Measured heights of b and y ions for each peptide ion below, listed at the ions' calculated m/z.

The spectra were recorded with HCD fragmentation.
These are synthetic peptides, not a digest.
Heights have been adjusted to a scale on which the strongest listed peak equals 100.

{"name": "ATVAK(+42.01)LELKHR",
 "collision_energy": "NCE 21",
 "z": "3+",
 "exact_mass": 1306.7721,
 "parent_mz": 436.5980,
 "mz": [173.09,175.12,277.18,312.18,398.25,483.30,518.82,553.36,568.35,618.87,682.40,795.48],
 "h": [13.0,1.0,1.0,2.0,2.0,11.0,59.0,1.0,100.0,14.0,2.0,2.0],
 "assignment": ["b2","y1","y4²⁺","y2","y6²⁺","y7²⁺","y8²⁺","y4","y9²⁺","y10²⁺","y5","y6"]}

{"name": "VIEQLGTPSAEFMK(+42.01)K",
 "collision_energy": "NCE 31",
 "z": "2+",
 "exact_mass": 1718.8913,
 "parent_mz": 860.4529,
 "mz": [147.11,213.16,317.22,342.20,448.26,470.26,490.25,583.34,595.33,724.37,741.41,795.41,882.44,925.50,979.49,1080.54,1137.56,1250.64,1378.70,1507.75],
 "h": [4.0,33.0,21.0,15.0,18.0,24.0,6.0,10.0,20.0,9.0,1.0,6.0,6.0,4.0,100.0,16.0,76.0,25.0,4.0,6.0],
 "assignment": ["y1","b2","y2","b3","y3","b4","y8²⁺","b5","y4","y5","b7","y6","y7","b9","y8","y9","y10","y11","y12","y13"]}

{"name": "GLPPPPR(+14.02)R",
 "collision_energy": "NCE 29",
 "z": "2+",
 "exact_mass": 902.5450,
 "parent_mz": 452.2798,
 "mz": [171.11,175.12,268.17,270.17,318.70,365.22,367.23,539.34,559.32,636.39,729.44,733.45],
 "h": [2.0,4.0,2.0,6.0,16.0,1.0,100.0,9.0,2.0,16.0,1.0,6.0],
 "assignment": ["b2","y1","b3","y4²⁺","y5²⁺","b7²⁺","y6²⁺","y4","b6","y5","b7","y6"]}

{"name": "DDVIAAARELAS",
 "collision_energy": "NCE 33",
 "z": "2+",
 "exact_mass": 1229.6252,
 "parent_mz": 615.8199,
 "mz": [106.05,177.09,231.06,330.13,443.21,471.24,514.25,575.31,646.35,717.39,788.43,812.43,901.51,941.47,1000.58,1054.55,1125.59],
 "h": [7.0,13.0,42.0,100.0,14.0,1.0,5.0,8.0,21.0,43.0,93.0,3.0,39.0,16.0,2.0,10.0,2.0],
 "assignment": ["y1","y2","b2","b3","b4","b9²⁺","b5","y5","y6","y7","y8","b8","y9","b9","y10","b10","b11"]}

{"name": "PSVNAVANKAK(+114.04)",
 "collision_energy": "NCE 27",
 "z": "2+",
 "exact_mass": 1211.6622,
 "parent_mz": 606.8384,
 "mz": [185.09,261.16,284.16,332.19,398.20,441.25,460.29,465.26,469.24,514.80,558.31,568.31,574.33,639.35,645.37,744.44,753.39,815.47,881.48,929.52,952.52,1028.58,1115.62],
 "h": [26.0,28.0,24.0,20.0,20.0,9.0,13.0,3.0,37.0,7.0,5.0,28.0,29.0,8.0,100.0,77.0,4.0,38.0,10.0,69.0,20.0,26.0,17.0],
 "assignment": ["b2","y1","b3","y2","b4","b9²⁺","y3","y8²⁺","b5","y9²⁺","y10²⁺","b6","y4","b7","y5","y6","b8","y7","b9","y8","b10","y9","y10"]}

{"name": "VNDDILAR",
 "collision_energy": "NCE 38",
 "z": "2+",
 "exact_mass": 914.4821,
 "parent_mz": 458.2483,
 "mz": [175.12,214.12,246.16,359.24,472.32,587.35,702.38,816.42],
 "h": [100.0,12.8,25.6,56.4,82.0,56.4,71.8,79.5],
 "assignment": ["y1","b2","y2","y3","y4","y5","y6","y7"]}

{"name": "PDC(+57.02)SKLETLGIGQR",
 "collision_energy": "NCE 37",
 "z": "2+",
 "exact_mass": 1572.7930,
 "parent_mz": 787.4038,
 "mz": [175.12,213.09,360.20,373.12,460.15,473.28,530.30,588.24,643.39,701.33,744.44,873.48,986.56,1114.66,1201.69,1361.72],
 "h": [38.0,44.0,19.0,43.0,6.0,4.0,40.0,14.0,25.0,6.0,51.0,77.0,100.0,29.0,17.0,6.0],
 "assignment": ["y1","b2","y3","b3","b4","y4","y5","b5","y6","b6","y7","y8","y9","y10","y11","y12"]}

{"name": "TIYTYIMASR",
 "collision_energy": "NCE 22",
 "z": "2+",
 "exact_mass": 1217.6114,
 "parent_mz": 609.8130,
 "mz": [175.12,215.14,262.15,333.19,370.69,378.20,464.23,479.25,502.75,577.31,642.31,740.38,755.40,841.42,1004.49],
 "h": [1.0,59.0,4.0,9.0,1.0,11.0,15.0,8.0,23.0,23.0,2.0,25.0,2.0,30.0,100.0],
 "assignment": ["y1","b2","y2","y3","y6²⁺","b3","y4","b4","y8²⁺","y5","b5","y6","b6","y7","y8"]}